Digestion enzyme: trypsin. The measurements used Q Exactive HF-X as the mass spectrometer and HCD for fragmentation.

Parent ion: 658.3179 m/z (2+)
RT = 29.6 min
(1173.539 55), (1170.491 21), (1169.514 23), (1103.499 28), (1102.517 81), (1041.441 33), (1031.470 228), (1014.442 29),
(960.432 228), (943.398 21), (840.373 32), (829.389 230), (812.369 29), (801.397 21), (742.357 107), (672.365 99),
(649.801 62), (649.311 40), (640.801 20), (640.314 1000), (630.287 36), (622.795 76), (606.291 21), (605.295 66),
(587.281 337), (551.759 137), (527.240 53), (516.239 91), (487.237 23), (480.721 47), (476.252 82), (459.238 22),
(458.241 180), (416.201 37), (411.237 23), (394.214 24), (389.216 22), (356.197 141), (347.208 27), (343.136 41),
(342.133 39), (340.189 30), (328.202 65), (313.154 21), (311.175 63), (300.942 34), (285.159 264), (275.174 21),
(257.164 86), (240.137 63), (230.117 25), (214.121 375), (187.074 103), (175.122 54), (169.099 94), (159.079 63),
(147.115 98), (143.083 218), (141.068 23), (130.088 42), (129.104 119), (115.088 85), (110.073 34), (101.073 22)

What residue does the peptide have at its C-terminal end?
Lysine (K)

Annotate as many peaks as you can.
147.115 [y1], 275.174 [y2], 389.216 [y3], 476.252 [y4], 605.295 [y5], 742.357 [y6], 829.389 [y7], 960.432 [y8], 480.721 [y8 2+], 1031.470 [y9], 516.239 [y9 2+], 1102.517 [y10], 551.759 [y10 2+], 1173.539 [y11], 587.281 [y11 2+], 622.795 [y12 2+], 143.083 [b2], 214.121 [b3], 285.159 [b4], 356.197 [b5], 487.237 [b6], 840.373 [b9], 1169.514 [b12], 129.104 [y1-H2O], 130.088 [y1-NH3], 257.164 [y2-H2O], 458.241 [y4-H2O], 812.369 [y7-NH3], 943.398 [y8-NH3], 1014.442 [y9-NH3], 115.088 [a2], 328.202 [a5], 649.311 [parent-H2O 2+], 649.801 [parent-NH3 2+], 101.073 [immonium Q], 110.073 [immonium H]

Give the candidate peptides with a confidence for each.
AAAAAMSHESNQK, probability 99%